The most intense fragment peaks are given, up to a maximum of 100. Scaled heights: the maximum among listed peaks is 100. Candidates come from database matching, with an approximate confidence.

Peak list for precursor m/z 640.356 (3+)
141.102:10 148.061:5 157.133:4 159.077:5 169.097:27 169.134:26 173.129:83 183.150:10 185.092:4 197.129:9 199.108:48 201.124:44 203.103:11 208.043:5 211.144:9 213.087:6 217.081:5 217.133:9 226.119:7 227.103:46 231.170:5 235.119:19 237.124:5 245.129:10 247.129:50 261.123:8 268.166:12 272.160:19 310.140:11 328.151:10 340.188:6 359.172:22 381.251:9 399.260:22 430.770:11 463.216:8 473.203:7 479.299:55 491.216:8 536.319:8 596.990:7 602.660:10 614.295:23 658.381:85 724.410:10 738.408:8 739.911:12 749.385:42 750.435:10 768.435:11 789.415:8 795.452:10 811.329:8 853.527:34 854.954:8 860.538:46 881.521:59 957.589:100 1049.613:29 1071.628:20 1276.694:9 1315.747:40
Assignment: IPETYPFNPPKVRFIT
Conf.: very strong
Not ruled out: none close
Modifications: none | Formula: C93H139N21O23 | Theoretical neutral mass: 1918.0353 Da | Share of listed intensity explained: 37% | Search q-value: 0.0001 | From protein: Ubiquitin-conjugating enzyme E2 K (Ube2k, P61087) | Position in protein: 62-77 | Taxon: Mus musculus | Observed mass: 1918.046 Da | Residues the ladder does not order: P6-F7, P10-V12, R13-T16
Fragment assignments: 183.150 a2, 211.144 b2, 310.140 internal-PET-H2O, 328.151 internal-PET, 340.188 b3, 359.172 internal-PFN, 430.770 y7 2+, 479.299 y8 2+, 491.216 internal-PETY, 536.319 y4, 602.660 y15 3+, 658.381 y11 2+, 739.911 y12 2+, 854.954 y14 2+, 860.538 y7, 957.589 y8, 1071.628 y9, 1315.747 y11

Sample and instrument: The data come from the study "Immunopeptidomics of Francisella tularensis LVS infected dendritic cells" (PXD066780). MHC-II (I-Ab) complexes were immunoprecipitated with Y-3P antibody, acid-eluted and cleaned by SCX and C18 solid-phase extraction. Bacterial pellets were lysed in SDC and digested with Lys-C/trypsin. Nano-LC C18 reversed phase with positive-mode HCD DDA on a Q Exactive. Take into account that no protease digestion was applied to these peptides. Acquired on Q Exactive.